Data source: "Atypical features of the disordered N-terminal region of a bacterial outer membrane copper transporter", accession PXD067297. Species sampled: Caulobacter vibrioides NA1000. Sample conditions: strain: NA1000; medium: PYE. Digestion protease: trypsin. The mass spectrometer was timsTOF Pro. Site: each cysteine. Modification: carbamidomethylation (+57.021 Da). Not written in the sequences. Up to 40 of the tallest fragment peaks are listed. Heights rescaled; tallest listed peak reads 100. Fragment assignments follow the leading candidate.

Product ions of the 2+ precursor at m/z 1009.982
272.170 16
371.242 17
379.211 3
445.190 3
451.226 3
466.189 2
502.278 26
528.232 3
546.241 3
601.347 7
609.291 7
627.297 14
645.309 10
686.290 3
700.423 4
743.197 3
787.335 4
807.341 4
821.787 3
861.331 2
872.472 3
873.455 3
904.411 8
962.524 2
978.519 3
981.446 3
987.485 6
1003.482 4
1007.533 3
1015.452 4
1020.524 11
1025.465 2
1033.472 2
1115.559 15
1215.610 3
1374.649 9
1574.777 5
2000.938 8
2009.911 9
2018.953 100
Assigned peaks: y2 = 272.170, y3 = 371.242, y4 = 502.278, y5 = 601.347, y6 = 700.423, y8 = 872.472, y9 = 987.485, y10 = 1115.559, y12 = 1374.649, y14 = 1574.777, b4 = 445.190, b5 = 546.241, b6 = 645.309, b8 = 904.411, b5-H2O = 528.232, b6-H2O = 627.297, b7-H2O = 787.335, b9-NH3 = 1015.452, parent = 2018.953
Rank 1: SLDETVCVQDGDVVMVPR
Estimated confidence: near certain
Other contenders: none
Calculated monoisotopic mass: 2017.9449 Da
Share of listed intensity explained: 75%
Bonds covered: 11 of 17
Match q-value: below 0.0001
Species: Caulobacter vibrioides
Order not shown by the fragments: S1-E4, C7-V8, G11-D12, P17-R18